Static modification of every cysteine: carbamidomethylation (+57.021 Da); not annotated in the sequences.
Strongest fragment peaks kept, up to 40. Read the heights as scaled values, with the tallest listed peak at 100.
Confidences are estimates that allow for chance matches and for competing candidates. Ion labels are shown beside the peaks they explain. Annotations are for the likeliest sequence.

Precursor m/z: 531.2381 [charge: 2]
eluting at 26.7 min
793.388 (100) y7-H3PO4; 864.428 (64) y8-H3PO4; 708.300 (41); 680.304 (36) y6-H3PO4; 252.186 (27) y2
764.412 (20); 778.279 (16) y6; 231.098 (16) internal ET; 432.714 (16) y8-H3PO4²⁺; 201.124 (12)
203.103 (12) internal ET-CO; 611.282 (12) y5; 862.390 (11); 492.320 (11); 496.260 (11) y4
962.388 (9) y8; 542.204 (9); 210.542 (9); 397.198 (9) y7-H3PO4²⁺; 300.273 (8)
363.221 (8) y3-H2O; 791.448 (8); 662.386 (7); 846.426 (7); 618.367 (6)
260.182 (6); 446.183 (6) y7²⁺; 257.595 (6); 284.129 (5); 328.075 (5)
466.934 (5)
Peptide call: VALS(+79.97)DDETK(+4.03)
Chance of being right: 0.99
PTMs: phosphorylation on S4 and a SILAC label on K9
Monoisotopic mass: 1060.4627 Da
Mass error: -1.0 ppm
Protein: DNA polymerase delta subunit 3 (POLD3, Q15054)
Position in protein: 304-312
Taxon: Homo sapiens
Neutral mass: 1060.462 Da
Residues the ladder does not order: D6-E7, T8-K9

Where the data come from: The biological source of the sample is Homo sapiens. Experimental condition: strain: Jurkat (CD22BBz CAR clone) co-incubated with NALM6; material: cells; time: 15 min co-incubation; extract: phosphopeptides (TiO2 and Fe-NTA enrichment); fraction: high pH fraction 5. Digestion protease: trypsin. For these measurements the instrument was Q Exactive HF-X and fragmentation was done by HCD.